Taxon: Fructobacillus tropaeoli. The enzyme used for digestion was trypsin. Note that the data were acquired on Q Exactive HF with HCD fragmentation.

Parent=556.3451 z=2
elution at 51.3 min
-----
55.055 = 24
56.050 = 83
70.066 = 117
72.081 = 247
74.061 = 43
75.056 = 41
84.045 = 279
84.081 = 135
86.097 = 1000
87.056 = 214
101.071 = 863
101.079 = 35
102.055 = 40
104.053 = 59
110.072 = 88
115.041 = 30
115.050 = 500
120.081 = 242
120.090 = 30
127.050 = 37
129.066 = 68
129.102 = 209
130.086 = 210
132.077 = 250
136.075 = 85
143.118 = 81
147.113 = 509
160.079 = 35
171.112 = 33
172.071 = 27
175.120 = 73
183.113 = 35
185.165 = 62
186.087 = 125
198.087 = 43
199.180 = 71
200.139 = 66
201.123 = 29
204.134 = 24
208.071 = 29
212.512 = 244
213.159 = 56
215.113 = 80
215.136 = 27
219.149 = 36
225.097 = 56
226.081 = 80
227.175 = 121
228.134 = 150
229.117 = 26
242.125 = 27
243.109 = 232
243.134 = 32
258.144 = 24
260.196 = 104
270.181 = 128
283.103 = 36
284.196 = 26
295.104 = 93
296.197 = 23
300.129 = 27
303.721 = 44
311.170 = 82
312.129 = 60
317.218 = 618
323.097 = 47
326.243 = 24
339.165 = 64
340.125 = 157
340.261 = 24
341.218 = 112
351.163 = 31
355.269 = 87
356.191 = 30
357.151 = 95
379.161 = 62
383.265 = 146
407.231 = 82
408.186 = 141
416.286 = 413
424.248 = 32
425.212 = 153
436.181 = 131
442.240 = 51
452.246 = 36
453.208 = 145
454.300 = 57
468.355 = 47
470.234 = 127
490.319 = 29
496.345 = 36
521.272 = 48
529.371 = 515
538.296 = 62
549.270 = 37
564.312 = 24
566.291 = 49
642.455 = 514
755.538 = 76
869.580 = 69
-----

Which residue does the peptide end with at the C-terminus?
K, lysine.

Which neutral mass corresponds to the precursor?
In daltons, 1110.676, from (m/z − 1.00728) × 2.

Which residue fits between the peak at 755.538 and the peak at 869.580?
Subtraction gives 114.042, which matches the residue mass of asparagine (N) (114.043).

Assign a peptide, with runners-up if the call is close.
GGQNLILVGIK
Match confidence: 99%

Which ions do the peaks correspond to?
y(1)	147.113
y(2)	260.196
y(3)	317.218
y(4)	416.286
y(5)	529.371
y(6)	642.455
y(7)	755.538
y(8)	869.580
b(2)	115.050
b(3)	243.109
b(4)	357.151
b(5)	470.234
y(1)-H2O	129.102
y(1)-NH3	130.086
b(3)-H2O	225.097
b(3)-NH3	226.081
b(4)-NH3	340.125
b(5)-NH3	453.208
b(6)-NH3	566.291
a(2)	87.056
a(3)	215.113
a(5)	442.240
int GI-CO	143.118
int GI	171.112
int LV-CO	185.165
int GQ	186.087
int LI-CO	199.180
int NL-CO	200.139
int LV	213.159
int LI	227.175
int NL	228.134
int LVG	270.181
int GQN	300.129
int ILV	326.243
int LIL	340.261
int NLI	341.218
int QNL	356.191
int ILVG	383.265
int NLIL	454.300
imm V	72.081
imm Q-NH3	84.045
imm K-NH3	84.081
imm L/I	86.097
imm Q	101.071

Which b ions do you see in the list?
b2, b3, b4 and b5.